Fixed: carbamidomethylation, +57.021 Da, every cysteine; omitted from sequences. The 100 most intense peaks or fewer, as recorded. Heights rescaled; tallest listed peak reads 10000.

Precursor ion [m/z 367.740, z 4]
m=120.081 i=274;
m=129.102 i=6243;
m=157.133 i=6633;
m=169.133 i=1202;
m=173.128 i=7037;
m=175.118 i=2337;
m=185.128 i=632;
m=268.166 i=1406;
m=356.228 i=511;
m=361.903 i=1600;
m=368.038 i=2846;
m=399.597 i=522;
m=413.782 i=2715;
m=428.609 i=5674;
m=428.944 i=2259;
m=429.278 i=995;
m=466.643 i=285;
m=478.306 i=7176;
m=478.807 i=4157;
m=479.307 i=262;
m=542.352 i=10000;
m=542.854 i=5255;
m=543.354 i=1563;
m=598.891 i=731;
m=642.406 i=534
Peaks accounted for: y1 +R (175.118); y7^2+ (413.782); y8^2+ +E (478.306); y9^2+ +K (542.352); y9^3+ (361.903); y10^2+ +L (598.891); y10^3+ (399.597); y11^2+ +S (642.406); y11^3+ (428.609); b2 +AL (185.128); a2 (157.133); y11^3+ M+1 (428.944); y11^3+ M+2 (429.278); y8^2+ M+1 (478.807); y8^2+ M+2 (479.307); y9^2+ M+1 (542.854); y9^2+ M+2 (543.354)
Sequence: ALSLKEALLVVRR, 99%
Modifications: none | Elemental formula: C66H122N20O17 | Monoisotopic mass: 1466.9297 Da | Intensity explained: 73% | Backbone bonds with an ion: 6 of 12 | Organism: Pseudomonas putida | Neutral mass: 1466.931 Da | Stretches of unproven order: A1-L2, A7-R12

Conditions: The sample is from Pseudomonas putida KT2440. Proteolysis was carried out with trypsin. Instrument = LTQ Orbitrap XL.